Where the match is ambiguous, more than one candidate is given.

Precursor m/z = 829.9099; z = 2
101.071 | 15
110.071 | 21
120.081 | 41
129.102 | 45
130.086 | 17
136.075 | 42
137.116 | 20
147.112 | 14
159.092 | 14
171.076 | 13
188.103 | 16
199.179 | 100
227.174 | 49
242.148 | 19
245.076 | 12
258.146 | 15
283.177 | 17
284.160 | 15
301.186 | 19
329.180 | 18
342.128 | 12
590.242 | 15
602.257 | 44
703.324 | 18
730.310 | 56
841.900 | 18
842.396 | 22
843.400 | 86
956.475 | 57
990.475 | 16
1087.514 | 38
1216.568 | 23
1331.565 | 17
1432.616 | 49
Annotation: 101.071 [imm Q] | 199.179 [a2] | 227.174 [b2] | 242.148 [y2] | 245.076 [internal-DE] | 602.257 [y5] | 703.324 [b6] | 730.310 [y6] | 843.400 [y7] | 956.475 [y8] | 1087.514 [y9] | 1216.568 [y10] | 1331.565 [y11] | 1432.616 [y12]
Top candidate: ILTDEMLLQAC(+57.02)EGR(+10.01) - very high, 99%
Chemical formula: C62[13C]6H117N15[15N]4O24S2; Calculated monoisotopic mass: 1657.8043 Da; Precursor mass error: +0.6 ppm; Backbone bonds with an ion: 9 of 13; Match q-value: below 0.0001; From protein: G patch domain-containing protein 4 (GPATCH4, Q5T3I0); Observed mass: 1657.805 Da; Residues the ladder does not order: A10-E12, G13-R14

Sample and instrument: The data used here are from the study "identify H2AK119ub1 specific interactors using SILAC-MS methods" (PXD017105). Sample source (organism): Homo sapiens. The sample: strain: HEK293T; material: nuclear extract pull-down; extract: mononucleosome pull-down, in-gel digest; bait: H2AK119ub1 mononucleosome and unmodified H2A mononucleosome mixed. For digestion, trypsin was used. For these measurements the instrument was Q Exactive and fragmentation was done by HCD.